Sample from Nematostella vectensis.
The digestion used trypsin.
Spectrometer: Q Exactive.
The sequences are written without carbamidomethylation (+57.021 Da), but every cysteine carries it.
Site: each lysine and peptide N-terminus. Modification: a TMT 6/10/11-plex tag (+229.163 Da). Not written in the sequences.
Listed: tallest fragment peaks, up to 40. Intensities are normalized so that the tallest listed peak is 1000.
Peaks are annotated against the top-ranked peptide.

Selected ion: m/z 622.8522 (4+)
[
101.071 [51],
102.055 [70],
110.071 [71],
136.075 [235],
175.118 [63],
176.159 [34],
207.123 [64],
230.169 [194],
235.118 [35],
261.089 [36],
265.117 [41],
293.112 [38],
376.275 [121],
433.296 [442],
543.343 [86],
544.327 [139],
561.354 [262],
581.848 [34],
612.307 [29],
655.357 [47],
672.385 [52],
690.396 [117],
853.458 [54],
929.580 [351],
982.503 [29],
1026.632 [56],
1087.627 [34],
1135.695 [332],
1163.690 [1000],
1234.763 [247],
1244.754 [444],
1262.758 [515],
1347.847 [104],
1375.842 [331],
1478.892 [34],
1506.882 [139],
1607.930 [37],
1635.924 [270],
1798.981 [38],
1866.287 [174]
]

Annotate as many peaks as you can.
376.28: y1 +K, 433.30: y2 +G, 561.35: y3 +Q, 690.40: y4 +E, 853.46: y5 +Y, 982.50: y6 +E, 929.58: b4, 1026.63: b5 +P, 1163.69: b6 +H, 1262.76: b7 +V, 1375.84: b8 +I, 1506.88: b9 +M, 1635.92: b10 +E, 1798.98: b11 +Y, 543.34: y3-H2O, 672.39: y4-H2O, 1244.75: b7-H2O, 544.33: a3, 1135.70: a6, 1234.76: a7, 1347.85: a8, 1478.89: a9, 1607.93: a10, 207.12: int PH-CO, 235.12: int PH, 261.09: int ME, 265.12: int EY-CO, 293.11: int EY, 101.07: imm(Q), 102.06: imm(E), 110.07: imm(H), 136.08: imm(Y), 230.17: cleaved tag

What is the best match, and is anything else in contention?
1. VNEKPHVIMEYEQGK, 99%

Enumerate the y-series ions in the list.
y1, y2, y3, y4, y5 and y6.